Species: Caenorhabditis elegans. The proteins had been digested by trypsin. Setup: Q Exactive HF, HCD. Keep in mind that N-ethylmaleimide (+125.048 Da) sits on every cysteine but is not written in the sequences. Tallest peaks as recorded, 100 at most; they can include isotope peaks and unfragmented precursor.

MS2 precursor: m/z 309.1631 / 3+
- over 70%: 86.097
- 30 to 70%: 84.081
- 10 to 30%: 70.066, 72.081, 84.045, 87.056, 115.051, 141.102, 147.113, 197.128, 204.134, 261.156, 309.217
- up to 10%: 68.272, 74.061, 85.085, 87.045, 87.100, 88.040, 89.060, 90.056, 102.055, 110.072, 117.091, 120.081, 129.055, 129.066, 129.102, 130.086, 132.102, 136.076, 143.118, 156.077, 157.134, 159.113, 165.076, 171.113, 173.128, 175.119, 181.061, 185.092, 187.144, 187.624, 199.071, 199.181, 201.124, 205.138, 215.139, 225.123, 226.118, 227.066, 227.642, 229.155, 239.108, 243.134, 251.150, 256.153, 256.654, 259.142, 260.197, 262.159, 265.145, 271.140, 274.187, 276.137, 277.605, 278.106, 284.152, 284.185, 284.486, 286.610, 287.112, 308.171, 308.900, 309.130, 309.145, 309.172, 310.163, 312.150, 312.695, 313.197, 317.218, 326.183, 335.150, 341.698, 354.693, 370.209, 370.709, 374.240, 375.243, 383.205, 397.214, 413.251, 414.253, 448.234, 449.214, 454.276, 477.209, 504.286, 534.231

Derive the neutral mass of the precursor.
924.467 Da, obtained as 3 × (m/z − 1.00728).

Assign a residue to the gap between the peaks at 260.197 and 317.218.
gap=57.021; residue=glycine (G); residue mass=57.021

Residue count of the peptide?
The peptide has 8 residues.

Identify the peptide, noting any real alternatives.
NEDLHGLK
Match confidence: confident

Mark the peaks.
y1(2+) 74.061; imm. E-H2O 84.045; imm. K-NH3 84.081; imm. K-NH3 iso1 85.085; imm. L/I 86.097; a1 87.056; imm. L/I iso1 87.100; imm. D 88.040; imm. E 102.055; imm. H 110.072; y1-H2O 129.102; y1-NH3 130.086; y1 147.113; y3(2+) 159.113; b2-NH3 227.066; y4(2+) 227.642; y2 260.197; y5(2+) 284.185; LHG internal 308.171; y3 317.218; y6(2+) 341.698; y7-H2O(2+) 397.214; y4 454.276

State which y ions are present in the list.
y1, y2, y3, y4, y5 and y6.

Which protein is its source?
Uncharacterized protein F54D1.6 (F54D1.6, Q20762), residues 1413 to 1420.

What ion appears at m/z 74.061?
m/z 74.061 is y1(2+): the last residue (K), charge 2+.